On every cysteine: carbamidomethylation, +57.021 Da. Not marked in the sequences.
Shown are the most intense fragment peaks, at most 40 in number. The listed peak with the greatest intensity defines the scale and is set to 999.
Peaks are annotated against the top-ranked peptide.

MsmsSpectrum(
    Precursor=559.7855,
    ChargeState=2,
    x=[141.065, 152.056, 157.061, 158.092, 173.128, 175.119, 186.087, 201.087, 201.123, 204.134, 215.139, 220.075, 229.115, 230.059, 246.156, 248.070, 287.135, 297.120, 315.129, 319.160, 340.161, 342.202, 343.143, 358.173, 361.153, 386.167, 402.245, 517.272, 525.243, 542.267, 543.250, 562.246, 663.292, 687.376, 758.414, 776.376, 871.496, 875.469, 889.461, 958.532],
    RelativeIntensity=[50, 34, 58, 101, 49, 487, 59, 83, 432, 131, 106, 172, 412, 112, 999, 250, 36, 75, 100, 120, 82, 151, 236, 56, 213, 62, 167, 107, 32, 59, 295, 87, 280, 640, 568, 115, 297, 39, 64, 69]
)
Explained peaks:
  158.09 y1-NH3
  173.13 SL-CO internal
  175.12 y1
  201.12 SL internal
  220.08 a2
  230.06 b2-H2O
  248.07 b2
  342.20 IDL internal
  343.14 b3-H2O
  361.15 b3
  402.25 y3
  517.27 y4
  687.38 y6
  758.41 y7
  871.50 y8
  958.53 y9
Candidates:
* CSLAGIDLNR [0.99]
Modifications: only the fixed ones | Calculated mass: 1117.5550 Da | Precursor mass error: +1.3 ppm | Matched intensity: 54% | Backbone bonds with an ion: 7 of 9

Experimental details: Species of origin: Caenorhabditis elegans. Sample details: material: whole worm lysate, RNA bait pulldown; time: gravid adult; medium: NGM plates with E. coli HB101. Cleavage enzyme: trypsin. Mass spectrometer: Q Exactive. Fragments with a clear isotope pattern were recalculated as singly charged ions.